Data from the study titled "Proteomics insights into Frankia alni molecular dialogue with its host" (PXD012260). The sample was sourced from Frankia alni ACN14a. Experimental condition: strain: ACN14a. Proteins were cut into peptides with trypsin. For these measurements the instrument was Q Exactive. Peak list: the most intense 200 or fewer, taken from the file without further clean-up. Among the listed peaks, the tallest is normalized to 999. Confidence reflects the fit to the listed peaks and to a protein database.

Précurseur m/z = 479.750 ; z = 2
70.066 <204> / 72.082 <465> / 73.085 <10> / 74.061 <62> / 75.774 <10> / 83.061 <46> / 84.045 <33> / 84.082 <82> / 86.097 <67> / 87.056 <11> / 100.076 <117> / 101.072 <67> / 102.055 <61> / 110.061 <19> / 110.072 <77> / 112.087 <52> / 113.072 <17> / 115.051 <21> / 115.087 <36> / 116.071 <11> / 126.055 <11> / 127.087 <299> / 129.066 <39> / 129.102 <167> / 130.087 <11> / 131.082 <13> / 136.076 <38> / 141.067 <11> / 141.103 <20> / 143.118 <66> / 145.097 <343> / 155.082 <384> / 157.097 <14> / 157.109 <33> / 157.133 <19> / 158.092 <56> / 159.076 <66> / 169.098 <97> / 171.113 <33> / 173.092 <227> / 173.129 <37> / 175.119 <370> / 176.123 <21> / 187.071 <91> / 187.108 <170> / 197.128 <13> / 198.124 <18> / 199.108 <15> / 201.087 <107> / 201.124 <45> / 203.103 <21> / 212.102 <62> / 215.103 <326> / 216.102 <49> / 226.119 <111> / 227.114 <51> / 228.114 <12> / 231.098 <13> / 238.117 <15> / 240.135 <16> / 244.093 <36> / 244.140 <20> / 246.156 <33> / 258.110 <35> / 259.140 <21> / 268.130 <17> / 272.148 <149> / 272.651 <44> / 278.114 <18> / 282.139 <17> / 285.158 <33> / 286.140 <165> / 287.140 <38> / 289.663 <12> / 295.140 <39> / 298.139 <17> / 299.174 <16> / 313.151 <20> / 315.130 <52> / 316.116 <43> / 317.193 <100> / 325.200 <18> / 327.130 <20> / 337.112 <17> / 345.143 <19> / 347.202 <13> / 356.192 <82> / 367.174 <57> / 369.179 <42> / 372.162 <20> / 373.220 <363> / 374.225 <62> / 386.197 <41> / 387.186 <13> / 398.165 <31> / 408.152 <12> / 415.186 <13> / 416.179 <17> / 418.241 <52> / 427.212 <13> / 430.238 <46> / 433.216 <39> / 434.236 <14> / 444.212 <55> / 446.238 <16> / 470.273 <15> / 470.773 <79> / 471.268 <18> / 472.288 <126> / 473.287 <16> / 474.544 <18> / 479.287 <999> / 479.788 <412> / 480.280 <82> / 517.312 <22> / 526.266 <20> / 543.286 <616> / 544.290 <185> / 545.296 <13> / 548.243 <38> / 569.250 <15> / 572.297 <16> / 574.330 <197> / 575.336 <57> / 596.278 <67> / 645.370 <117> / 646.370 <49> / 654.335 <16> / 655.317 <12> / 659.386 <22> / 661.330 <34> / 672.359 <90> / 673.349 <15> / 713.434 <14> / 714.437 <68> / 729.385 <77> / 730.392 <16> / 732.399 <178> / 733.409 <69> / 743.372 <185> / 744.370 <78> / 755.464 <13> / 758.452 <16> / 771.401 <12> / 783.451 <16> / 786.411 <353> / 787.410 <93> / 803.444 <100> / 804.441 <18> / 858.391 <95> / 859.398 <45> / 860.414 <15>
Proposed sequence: ATGGEAVPTR (99%)
Modified residues: none
Elemental formula: C39H67N13O15
Calculated mass: 957.4880 Da
Share of listed intensity explained: 32%
Bond coverage: 6 of 9
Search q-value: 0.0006
Species: Frankia alni
Precursor neutral mass: 957.485 Da
Order not shown by the fragments: A1-T2, G4-E5, P8-T9
Ions assigned: 70.066 P immonium, 72.082 V immonium, 73.085 V immonium 13C, 74.061 T immonium, 84.045 E-H2O immonium, 102.055 E immonium, 112.087 R-NH3 immonium, 145.097 a2, 155.082 b2-H2O, 157.109 y1-H2O, 158.092 y1-NH3, 173.092 b2, 175.119 y1, 176.123 y1 13C, 212.102 b3-H2O, 244.093 internal GGE, 258.110 internal GEA, 259.140 y2-NH3, 315.130 internal GGEA, 345.143 internal TGGE, 356.192 y3-NH3, 373.220 y3, 374.225 y3 13C, 398.165 b5-H2O, 416.179 b5, 472.288 y4, 473.287 y4 13C, 729.385 y7, 730.392 y7 13C, 786.411 y8, 787.410 y8 13C
Apparently also in the isolation window: VDAEPEAAR [z=2] - 215.103 b2, 246.156 y2, 286.140 b3, 317.193 y3, 415.186 b4, 446.238 y4, 543.286 y5, 743.372 y7, 858.391 y8